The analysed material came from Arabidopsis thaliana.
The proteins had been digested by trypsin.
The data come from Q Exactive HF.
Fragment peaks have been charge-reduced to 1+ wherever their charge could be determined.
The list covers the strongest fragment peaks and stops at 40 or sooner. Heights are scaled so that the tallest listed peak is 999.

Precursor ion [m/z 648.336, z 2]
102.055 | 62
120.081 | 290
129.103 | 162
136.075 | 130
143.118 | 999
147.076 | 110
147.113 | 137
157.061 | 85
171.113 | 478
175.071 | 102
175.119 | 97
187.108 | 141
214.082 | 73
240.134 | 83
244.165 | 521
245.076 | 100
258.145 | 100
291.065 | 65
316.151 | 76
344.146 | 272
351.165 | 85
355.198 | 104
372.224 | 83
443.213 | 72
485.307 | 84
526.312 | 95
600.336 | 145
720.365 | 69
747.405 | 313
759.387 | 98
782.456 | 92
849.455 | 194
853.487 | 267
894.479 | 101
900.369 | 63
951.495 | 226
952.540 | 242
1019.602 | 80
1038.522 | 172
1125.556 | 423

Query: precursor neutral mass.
M = (m/z − 1.00728) × 2 = 1294.657 Da.

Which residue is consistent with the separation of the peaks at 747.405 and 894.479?
Here the gap is 147.074, a match for phenylalanine (F) with its residue mass of 147.068.

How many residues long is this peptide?
12 amino acid residues.

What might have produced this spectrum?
{"GISSGFFDLQPK": "99%"}

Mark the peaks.
120.081 immonium F
129.103 y1-H2O
143.118 a2
147.076 int(SS-CO)
147.113 y1
157.061 int(SS-H2O)
171.113 b2
175.071 int(SS)
240.134 b3-H2O
244.165 y2
258.145 b3
355.198 y3-NH3
372.224 y3
485.307 y4
600.336 y5
747.405 y6
894.479 y7
951.495 y8
1038.522 y9
1125.556 y10